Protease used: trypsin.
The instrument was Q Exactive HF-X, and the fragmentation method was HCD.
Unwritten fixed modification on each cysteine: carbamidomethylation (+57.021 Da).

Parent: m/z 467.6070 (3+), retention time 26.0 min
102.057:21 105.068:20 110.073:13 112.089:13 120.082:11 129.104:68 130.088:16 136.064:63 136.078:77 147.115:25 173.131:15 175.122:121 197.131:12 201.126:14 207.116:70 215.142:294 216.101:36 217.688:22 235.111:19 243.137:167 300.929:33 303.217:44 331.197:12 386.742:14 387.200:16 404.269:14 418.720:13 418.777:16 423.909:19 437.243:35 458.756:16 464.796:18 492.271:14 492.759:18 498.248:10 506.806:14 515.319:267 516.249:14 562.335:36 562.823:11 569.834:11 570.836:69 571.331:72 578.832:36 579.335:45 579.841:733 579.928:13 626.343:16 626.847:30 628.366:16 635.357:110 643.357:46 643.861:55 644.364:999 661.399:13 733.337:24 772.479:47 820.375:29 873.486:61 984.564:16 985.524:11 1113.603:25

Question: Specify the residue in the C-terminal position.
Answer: Arginine [R].

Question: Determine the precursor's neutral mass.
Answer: Take the m/z, subtract 1.00728, multiply what remains by 3, and you get 1399.799 Da.

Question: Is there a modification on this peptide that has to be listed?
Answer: None.

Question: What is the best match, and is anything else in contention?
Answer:
1) IEETRPLSATKR: 99%

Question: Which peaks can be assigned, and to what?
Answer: y(11)(2+) = 644.364 | y(10)(2+) = 579.841 | a(2) = 215.142 | y(9)(2+) = 515.319 | b(2) = 243.137 | y(1) = 175.122 | y(11)-H2O(2+) = 635.357 | y(10)-NH3(2+) = 571.331 | y(10)-H2O(2+) = 570.836 | y(7) = 772.479 | y(2) = 303.217 | y(5) = 562.335 | E immonium = 102.057 | y(8)(2+) = 464.796 | int. LS-CO = 173.131 | y(3) = 404.269 | y(7)(2+) = 386.742 | int. EETR = 516.249 | int. LS = 201.126 | y(9)-NH3(2+) = 506.806 | R-NH3 immonium = 112.089